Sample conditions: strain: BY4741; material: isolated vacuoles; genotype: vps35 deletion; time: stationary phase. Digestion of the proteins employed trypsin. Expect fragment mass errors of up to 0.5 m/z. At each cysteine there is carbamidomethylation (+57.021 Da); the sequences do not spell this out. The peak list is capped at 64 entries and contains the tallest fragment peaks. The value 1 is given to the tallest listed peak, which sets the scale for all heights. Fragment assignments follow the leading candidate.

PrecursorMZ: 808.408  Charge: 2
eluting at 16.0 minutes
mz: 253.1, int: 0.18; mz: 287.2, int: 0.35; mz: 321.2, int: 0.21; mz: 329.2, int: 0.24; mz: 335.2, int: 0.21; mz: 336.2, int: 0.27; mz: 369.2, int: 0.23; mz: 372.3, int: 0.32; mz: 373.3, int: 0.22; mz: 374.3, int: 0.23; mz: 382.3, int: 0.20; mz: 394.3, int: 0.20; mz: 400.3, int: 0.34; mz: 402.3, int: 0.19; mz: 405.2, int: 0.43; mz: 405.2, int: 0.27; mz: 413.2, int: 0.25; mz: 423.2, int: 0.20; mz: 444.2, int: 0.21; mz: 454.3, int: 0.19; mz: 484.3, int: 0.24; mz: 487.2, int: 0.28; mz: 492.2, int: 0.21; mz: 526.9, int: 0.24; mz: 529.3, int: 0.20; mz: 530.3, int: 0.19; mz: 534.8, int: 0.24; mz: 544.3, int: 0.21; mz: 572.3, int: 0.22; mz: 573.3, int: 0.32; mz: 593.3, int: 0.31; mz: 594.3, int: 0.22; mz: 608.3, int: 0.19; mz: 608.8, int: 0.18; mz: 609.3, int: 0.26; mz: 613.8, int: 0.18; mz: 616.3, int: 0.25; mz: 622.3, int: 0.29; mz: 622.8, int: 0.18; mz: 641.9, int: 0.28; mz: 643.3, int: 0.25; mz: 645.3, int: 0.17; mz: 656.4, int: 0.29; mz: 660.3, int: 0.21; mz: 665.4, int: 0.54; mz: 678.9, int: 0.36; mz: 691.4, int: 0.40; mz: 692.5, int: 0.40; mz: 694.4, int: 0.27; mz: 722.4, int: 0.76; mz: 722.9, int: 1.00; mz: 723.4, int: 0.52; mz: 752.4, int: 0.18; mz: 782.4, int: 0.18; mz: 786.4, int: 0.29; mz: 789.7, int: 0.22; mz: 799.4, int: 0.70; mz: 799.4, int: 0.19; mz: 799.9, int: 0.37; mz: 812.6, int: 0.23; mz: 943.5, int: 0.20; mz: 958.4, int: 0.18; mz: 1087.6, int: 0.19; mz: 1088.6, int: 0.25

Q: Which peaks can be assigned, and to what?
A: 373.3 (y(3) +LLK); 487.2 (y(4) +N); 691.4 (y(6) +FG); 943.5 (y(8) +HD); 1087.6 (y(10) +SG); 608.8 (y(11)++ +E); 665.4 (y(12)++ +L); 722.4 (y(13)++ +N); 287.2 (b(3) +ATN); 400.3 (b(4) +L); 529.3 (b(5) +E); 616.3 (b(6) +S); 678.9 (b(13)++); 382.3 (b(4)-H2O); 656.4 (b(7)-NH3); 372.3 (a(4)); 645.3 (a(7)); 782.4 (a(8)); 544.3 (y(5) or y(10)++); 799.4 (p-H2O++)

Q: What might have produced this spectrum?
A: {"ATNLESGHDFGNLLK": 0.99}